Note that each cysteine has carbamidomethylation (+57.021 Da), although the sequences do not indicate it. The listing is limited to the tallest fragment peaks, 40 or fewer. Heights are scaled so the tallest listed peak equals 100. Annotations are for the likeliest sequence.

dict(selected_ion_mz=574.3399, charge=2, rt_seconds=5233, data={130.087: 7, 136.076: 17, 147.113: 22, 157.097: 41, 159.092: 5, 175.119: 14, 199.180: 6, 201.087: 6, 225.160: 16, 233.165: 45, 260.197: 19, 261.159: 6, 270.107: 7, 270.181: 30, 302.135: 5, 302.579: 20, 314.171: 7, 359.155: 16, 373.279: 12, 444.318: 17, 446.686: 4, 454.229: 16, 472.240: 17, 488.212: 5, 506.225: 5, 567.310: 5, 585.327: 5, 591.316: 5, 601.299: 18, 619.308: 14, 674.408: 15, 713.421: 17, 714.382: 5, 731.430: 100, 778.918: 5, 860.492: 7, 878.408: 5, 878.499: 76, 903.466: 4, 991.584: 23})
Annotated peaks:
y1 147.113
y2 260.197
y3 373.279
y4 444.318
y6 674.408
y7 731.430
y8 878.499
y9 991.584
b2 157.097
b3 270.181
y1-NH3 130.087
y7-H2O 713.421
y8-H2O 860.492
internal EA 201.087
internal LF-CO 233.165
internal LF 261.159
internal TEA 302.135
internal EAL 314.171
internal GTEA 359.155
Top hit: GVLFGTEALLK (prob. 99%)
Calculated mass: 1146.6649 Da; Share of listed intensity explained: 70%; From protein: Glutamate dehydrogenase (KK1_016646, A0A151T515); Position in protein: 154-164; Organism: Cajanus cajan; Precursor neutral mass: 1146.665 Da

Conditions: Species: Cajanus cajan. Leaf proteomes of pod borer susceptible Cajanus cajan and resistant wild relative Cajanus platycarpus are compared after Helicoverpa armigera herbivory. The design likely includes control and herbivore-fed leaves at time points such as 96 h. Experimental condition: material: leaf. Peptides were produced with trypsin as the protease. Instrument | Q Exactive HF.